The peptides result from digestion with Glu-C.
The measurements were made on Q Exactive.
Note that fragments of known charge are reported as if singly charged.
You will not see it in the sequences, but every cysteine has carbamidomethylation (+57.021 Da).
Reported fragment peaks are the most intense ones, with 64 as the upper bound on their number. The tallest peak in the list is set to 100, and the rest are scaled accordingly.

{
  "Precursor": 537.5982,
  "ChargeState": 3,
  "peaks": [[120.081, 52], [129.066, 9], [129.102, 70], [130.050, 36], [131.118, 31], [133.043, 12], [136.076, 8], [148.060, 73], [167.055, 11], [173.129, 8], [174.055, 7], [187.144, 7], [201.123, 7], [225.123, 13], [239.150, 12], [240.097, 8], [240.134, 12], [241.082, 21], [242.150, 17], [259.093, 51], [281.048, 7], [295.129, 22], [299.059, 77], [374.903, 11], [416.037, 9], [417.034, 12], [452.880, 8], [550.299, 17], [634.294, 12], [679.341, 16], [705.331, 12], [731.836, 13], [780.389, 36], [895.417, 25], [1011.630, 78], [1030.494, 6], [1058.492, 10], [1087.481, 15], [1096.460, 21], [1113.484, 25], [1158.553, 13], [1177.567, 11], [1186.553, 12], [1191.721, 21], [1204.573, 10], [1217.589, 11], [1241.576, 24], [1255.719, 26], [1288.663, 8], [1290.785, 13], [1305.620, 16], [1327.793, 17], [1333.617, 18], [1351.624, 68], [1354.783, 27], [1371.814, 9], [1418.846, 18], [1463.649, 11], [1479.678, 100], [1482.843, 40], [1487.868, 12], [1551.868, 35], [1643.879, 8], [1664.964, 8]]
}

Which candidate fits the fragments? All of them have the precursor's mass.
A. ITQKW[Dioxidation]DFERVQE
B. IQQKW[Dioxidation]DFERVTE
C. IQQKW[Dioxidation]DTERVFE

C: IQQKW[Dioxidation]DTERVFE. The counts of b and y ions that match are 1 for A, 6 for B and 10 for C.

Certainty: good
Peak labels: 120.081 = Imm-F, 130.050 = y1-H2O, 148.060 = y1, 225.123 = b2-NH3, 242.150 = b2, 295.129 = y2, 550.299 = y4, 679.341 = y5, 780.389 = y6, 895.417 = y7, 1096.460 = y8-NH3, 1113.484 = y8, 1217.589 = b9, 1241.576 = y9, 1351.624 = y10-H2O, 1479.678 = y11-H2O